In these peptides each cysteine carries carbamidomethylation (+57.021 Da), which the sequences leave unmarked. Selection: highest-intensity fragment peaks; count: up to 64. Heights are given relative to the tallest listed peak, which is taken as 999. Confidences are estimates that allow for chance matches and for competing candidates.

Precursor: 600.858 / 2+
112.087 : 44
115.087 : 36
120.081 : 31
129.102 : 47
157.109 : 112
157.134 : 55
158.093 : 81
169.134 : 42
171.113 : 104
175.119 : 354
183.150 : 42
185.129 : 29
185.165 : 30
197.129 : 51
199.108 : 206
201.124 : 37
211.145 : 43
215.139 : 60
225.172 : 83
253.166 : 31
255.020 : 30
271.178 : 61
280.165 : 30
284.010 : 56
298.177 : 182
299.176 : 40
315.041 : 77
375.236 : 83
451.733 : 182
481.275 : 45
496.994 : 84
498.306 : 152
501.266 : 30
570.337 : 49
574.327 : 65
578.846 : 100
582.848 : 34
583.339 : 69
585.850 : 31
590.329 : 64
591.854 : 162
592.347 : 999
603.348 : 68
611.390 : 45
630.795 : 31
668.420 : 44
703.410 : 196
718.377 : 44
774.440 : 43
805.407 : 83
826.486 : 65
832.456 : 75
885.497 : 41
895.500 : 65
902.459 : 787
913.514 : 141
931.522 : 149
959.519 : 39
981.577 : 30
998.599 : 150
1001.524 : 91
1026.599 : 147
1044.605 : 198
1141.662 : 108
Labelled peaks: [(112.087, "imm R-NH3"), (157.109, "y1-H2O"), (158.093, "y1-NH3"), (171.113, "internal LG"), (175.119, "y1"), (201.124, "internal SL"), (253.166, "b2-NH3"), (271.178, "y2-NH3"), (375.236, "y3"), (481.275, "b4-NH3"), (498.306, "b4"), (590.329, "y6"), (591.854, "prec-H2O++"), (592.347, "prec-NH3++"), (611.390, "b5"), (703.410, "y7"), (826.486, "b8"), (832.456, "y8"), (895.500, "b9-H2O"), (913.514, "b9"), (931.522, "y9"), (998.599, "a10"), (1026.599, "b10"), (1044.605, "y10")]
Peptide: RLVELGTGSLR
Posterior probability: 0.99
Also possible: n/a
Modifications: none
Intensity explained: 52%
Bonds covered: 8 of 10
Protein's organism: Homo sapiens
Residues whose order the peaks leave open: G6-G8

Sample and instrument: The sample is from Homo sapiens. The fragments were produced by HCD.